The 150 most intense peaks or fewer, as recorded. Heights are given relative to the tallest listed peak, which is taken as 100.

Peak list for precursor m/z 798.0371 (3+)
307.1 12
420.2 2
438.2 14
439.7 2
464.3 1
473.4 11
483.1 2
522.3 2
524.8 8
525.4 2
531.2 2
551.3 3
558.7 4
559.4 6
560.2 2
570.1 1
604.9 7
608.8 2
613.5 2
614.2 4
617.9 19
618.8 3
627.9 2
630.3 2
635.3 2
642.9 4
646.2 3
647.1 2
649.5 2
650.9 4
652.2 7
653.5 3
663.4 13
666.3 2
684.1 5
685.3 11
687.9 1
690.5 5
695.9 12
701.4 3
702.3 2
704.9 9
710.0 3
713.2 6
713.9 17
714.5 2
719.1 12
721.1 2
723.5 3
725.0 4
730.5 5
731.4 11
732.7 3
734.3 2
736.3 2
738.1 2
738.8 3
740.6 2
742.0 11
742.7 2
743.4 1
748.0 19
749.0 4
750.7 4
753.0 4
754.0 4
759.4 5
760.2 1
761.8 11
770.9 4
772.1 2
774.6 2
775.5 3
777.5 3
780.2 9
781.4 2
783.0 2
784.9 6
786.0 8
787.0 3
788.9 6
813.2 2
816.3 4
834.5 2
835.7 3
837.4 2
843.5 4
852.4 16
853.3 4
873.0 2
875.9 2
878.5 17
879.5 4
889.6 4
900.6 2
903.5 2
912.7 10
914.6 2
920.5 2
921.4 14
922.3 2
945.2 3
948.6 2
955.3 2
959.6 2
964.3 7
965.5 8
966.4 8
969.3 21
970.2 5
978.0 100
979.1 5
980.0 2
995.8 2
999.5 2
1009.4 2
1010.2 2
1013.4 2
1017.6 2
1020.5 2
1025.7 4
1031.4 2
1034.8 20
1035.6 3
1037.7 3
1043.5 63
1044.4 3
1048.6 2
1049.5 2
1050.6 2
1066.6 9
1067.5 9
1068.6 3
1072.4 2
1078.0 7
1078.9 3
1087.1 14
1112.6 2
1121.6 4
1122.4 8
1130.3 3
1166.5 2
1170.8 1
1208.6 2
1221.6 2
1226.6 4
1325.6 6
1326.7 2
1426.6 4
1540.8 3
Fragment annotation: 307.1 is y3, 438.2 is y4, 551.3 is y5, 663.4 is b10++, 704.9 is b11-H2O++, 713.9 is b11++, 731.4 is b5, 761.8 is b12-H2O++, 770.9 is b12++, 852.4 is y8, 853.3 is y8 iso1, 878.5 is b6, 879.5 is b6 iso1, 912.7 is b15-H2O++, 921.4 is b15++, 965.5 is b7, 978.0 is b16++, 1043.5 is b17++, 1066.6 is b8, 1067.5 is y10, 1068.6 is y10 iso1, 1087.1 is b18++, 1208.6 is b9-H2O, 1226.6 is b9, 1325.6 is b10, 1426.6 is b11, 1540.8 is b12
ID: (+229.16)-GSDELFSTC(+57.02)VTNGPFIMSSN
Certainty: 99%
Next best: nothing close
Modifications: a TMT 6/10/11-plex tag on the N-terminus and carbamidomethylation on C9
Calculated mass: 2391.0926 Da
Mass error: -1.3 ppm
Matched intensity: 44%
Backbone bonds with an ion: 12 of 19
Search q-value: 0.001
Protein match: Polypyrimidine tract-binding protein 1 (PTBP1, P26599)
Position in protein: 15-34
Protein's organism: Homo sapiens
Precursor neutral mass: 2391.089 Da
Termini: one end was not made by the enzyme

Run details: Origin (species): Homo sapiens. Sample conditions: fraction: 5. The protease here was trypsin. Recorded with CID fragmentation (instrument: Orbitrap Fusion Lumos). Fragment m/z values are accurate only to about 0.5.